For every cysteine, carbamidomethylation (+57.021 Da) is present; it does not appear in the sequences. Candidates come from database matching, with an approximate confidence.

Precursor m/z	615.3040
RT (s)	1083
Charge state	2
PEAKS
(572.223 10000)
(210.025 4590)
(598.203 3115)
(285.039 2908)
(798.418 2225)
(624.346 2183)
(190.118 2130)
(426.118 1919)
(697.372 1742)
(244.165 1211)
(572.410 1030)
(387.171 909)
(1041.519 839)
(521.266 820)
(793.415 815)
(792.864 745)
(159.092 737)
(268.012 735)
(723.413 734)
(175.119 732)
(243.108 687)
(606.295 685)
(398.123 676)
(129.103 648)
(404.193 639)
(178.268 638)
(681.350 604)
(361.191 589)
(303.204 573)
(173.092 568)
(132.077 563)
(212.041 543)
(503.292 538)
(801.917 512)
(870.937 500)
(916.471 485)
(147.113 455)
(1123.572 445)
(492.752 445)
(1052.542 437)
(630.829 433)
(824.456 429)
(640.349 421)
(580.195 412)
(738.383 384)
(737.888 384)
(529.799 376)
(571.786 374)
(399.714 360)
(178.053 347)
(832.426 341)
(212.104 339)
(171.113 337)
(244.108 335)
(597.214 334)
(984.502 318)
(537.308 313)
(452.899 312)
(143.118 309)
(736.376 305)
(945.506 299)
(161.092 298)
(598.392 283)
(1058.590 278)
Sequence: STGWTGHVAGTR, probability 99%
Theoretical neutral mass: 1228.5949 Da
Mass error: -1.2 ppm
Bond coverage: 8 of 11
Protein: Nicotinate-nucleotide pyrophosphorylase [carboxylating] (Qprt, Q91X91)
Protein positions: 127-138
Protein's organism: Mus musculus
Annotation:
m/z 175.119: y1
m/z 503.292: y5
m/z 640.349: y6
m/z 697.372: y7
m/z 798.418: y8
m/z 399.714: y8 2+
m/z 984.502: y9
m/z 492.752: y9 2+
m/z 1041.519: y10
m/z 521.266: y10 2+
m/z 571.786: y11 2+
m/z 161.092: a2
m/z 606.295: precursor-H2O 2+
m/z 159.092: imm(W)

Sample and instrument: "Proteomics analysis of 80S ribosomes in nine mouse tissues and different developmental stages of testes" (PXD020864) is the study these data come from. Sample from Mus musculus. Recorded for this sample: material: kidney; time: adult; extract: 80S ribosome (monosome) proteins. Protease: trypsin. Spectra from Orbitrap Fusion Lumos, fragmentation method HCD.